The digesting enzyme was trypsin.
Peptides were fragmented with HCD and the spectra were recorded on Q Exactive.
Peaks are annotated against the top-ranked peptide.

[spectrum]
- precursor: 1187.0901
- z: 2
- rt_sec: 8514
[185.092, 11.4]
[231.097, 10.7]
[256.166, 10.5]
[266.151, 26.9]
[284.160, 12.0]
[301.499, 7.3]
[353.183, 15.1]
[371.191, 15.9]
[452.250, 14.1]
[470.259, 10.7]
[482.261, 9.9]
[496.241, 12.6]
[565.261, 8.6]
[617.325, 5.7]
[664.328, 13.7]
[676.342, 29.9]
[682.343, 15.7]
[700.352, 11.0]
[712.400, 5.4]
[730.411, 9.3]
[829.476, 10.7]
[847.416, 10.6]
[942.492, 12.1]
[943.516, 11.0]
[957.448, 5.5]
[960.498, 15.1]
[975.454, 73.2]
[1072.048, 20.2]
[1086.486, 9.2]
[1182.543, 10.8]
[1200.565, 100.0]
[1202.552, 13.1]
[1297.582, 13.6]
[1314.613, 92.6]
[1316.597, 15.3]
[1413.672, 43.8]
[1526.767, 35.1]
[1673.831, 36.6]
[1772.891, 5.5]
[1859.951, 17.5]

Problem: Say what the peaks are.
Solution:
482.261  y4
676.342  y6 +GH
975.454  y9 +PSN(+0.98)
1200.565  y11 +PQ
1314.613  y12 +N
1413.672  y13 +V
1526.767  y14 +L
1673.831  y15 +F
1772.891  y16 +V
1859.951  y17 +S
1072.048  y20++ +PSV
231.097  b2 +TE
700.352  b7
847.416  b8 +F
960.498  b9 +L
957.448  y9-H2O
1086.486  y10-NH3
1182.543  y11-H2O
1297.582  y12-NH3
496.241  b5-H2O
682.343  b7-H2O
942.492  b9-H2O
185.092  int(PS)
266.151  int(PSV-H2O)
284.160  int(PSV)
371.191  int(PSVS)
470.259  int(PSVSV)

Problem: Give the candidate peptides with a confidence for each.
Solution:
* TEPSVSVFLVNPQPSN(+0.98)GHFSTK (0.95)

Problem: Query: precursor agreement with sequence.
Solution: By calculation the m/z is 1187.0897, which means an error of +0.3 ppm.

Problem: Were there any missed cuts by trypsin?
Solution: None present.

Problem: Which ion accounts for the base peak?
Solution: It is y11 at m/z 1200.565: the last 11 residues (PQPSNGHFSTK), charge 1+.